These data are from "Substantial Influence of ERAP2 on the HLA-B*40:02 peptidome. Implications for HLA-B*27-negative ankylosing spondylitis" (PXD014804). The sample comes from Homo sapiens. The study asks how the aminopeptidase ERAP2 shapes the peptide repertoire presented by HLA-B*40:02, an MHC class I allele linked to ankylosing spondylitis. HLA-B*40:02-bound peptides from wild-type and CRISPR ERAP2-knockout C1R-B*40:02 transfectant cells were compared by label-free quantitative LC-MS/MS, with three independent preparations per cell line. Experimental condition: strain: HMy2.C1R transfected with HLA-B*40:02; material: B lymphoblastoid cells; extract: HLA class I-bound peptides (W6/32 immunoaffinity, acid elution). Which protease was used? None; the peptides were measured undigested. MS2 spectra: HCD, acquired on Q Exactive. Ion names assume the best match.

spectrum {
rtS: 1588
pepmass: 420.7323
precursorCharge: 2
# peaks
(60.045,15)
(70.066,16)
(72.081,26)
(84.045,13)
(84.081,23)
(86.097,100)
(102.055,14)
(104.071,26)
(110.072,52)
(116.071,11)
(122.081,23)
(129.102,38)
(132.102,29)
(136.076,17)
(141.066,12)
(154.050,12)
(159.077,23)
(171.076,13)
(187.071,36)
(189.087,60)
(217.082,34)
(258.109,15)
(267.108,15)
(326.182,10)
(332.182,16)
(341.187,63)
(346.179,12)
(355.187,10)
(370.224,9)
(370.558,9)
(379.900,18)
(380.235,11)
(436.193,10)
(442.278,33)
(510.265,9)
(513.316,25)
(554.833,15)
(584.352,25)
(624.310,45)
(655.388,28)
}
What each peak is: y1 +L = 132.10; b2 +HE = 267.11; b7²⁺ = 355.19; b7-H2O²⁺ = 346.18; imm. S = 60.05; imm. E-H2O = 84.05; imm. K-NH3 = 84.08; imm. L/I = 86.10; imm. E = 102.06; imm. H = 110.07
Proposed peptide: HEGKGSIL
Probability: 70%
Competing matches: something unlisted - 30%
Observed mass: 839.450 Da